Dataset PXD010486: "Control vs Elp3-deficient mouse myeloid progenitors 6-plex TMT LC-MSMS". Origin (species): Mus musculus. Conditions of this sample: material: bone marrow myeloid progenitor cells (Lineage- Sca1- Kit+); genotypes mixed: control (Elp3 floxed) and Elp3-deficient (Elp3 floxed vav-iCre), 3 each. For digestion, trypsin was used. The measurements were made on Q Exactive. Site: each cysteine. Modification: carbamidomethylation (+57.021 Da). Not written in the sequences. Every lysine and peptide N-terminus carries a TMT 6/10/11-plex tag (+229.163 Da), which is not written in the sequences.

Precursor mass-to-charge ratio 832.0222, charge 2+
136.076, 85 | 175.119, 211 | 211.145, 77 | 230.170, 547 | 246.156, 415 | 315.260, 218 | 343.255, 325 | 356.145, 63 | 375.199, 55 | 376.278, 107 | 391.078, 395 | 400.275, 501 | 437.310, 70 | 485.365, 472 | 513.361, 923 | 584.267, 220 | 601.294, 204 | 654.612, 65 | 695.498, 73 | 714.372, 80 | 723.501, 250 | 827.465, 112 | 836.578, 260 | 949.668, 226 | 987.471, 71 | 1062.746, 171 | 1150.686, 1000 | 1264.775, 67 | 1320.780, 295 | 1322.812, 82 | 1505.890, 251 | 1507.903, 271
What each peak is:
| m/z | ion |
|---|---|
| 175.119 | y1 |
| 246.156 | y2 |
| 375.199 | y3 |
| 601.294 | y5 |
| 714.372 | y6 |
| 827.465 | y7 |
| 1150.686 | y10 |
| 1320.780 | y12 |
| 343.255 | b1 |
| 400.275 | b2 |
| 513.361 | b3 |
| 723.501 | b5 |
| 836.578 | b6 |
| 949.668 | b7 |
| 1062.746 | b8 |
| 584.267 | y5-NH3 |
| 315.260 | a1 |
| 485.365 | a3 |
| 695.498 | a5 |
| 211.145 | internal LP |
| 356.145 | internal PEE |
| 437.310 | internal LPLL |
| 230.170 | intact tag |
Top hit: LGLPLLLLPEEAR (0.99)
Formula: C75[13C]4H136N17[15N]O20
Theoretical neutral mass: 1662.0283 Da
Precursor mass error: +0.9 ppm
Explained intensity: 83%
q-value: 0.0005
Observed mass: 1662.030 Da